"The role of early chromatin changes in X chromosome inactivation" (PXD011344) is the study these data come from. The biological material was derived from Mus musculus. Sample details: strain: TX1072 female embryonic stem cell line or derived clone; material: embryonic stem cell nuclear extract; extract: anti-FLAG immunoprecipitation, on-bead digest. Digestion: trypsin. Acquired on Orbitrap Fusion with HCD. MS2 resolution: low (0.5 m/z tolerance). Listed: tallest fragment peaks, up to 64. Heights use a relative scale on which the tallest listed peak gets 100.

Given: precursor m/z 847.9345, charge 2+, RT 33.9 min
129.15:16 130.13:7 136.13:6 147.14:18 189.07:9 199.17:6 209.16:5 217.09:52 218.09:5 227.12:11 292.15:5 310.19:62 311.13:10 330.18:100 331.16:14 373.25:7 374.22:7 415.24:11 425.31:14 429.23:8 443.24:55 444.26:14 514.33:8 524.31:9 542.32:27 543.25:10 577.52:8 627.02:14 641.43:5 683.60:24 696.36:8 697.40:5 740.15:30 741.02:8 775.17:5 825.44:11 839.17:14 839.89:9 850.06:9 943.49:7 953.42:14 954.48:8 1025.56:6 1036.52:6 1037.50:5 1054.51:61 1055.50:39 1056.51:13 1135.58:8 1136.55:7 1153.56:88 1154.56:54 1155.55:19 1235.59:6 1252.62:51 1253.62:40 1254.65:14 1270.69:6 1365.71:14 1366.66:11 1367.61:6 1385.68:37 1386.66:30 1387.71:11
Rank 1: SELLVVTQERDDYK [high, 99%]
PTMs: none
Calculated monoisotopic mass: 1693.8523 Da
Intensity explained: 84%
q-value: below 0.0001
Protein match: MORC family CW-type zinc finger protein 3 (Morc3, F7BJB9)
Organism: Mus musculus
Measured neutral mass: 1693.854 Da
Identified fragments: 147.14 = y(1) | 310.19 = y(2) | 696.36 = y(5) | 825.44 = y(6) | 953.42 = y(7) | 1054.51 = y(8) | 1153.56 = y(9) | 577.52 = y(9)²⁺ | 1252.62 = y(10) | 1365.71 = y(11) | 683.60 = y(11)²⁺ | 740.15 = y(12)²⁺ | 217.09 = b(2) | 330.18 = b(3) | 443.24 = b(4) | 542.32 = b(5) | 641.43 = b(6) | 1270.69 = b(11) | 1385.68 = b(12) | 129.15 = y(1)-H2O | 292.15 = y(2)-H2O | 1036.52 = y(8)-H2O | 1135.58 = y(9)-H2O | 1235.59 = y(10)-NH3 | 199.17 = b(2)-H2O | 524.31 = b(5)-H2O | 189.07 = a(2) | 415.24 = a(4) | 514.33 = a(5) | 425.31 = y(3) or b(4)-H2O | 627.02 = y(10)²⁺ or b(11)-H2O²⁺ | 839.17 = prec-H2O²⁺ | 839.89 = prec-NH3²⁺ | 136.13 = imm(Y) | 444.26 = b(4) 13C | 543.25 = b(5) 13C | 954.48 = y(7) 13C | 1055.50 = y(8) 13C | 1154.56 = y(9) 13C | 1253.62 = y(10) 13C | 1366.66 = y(11) 13C | 1386.66 = b(12) 13C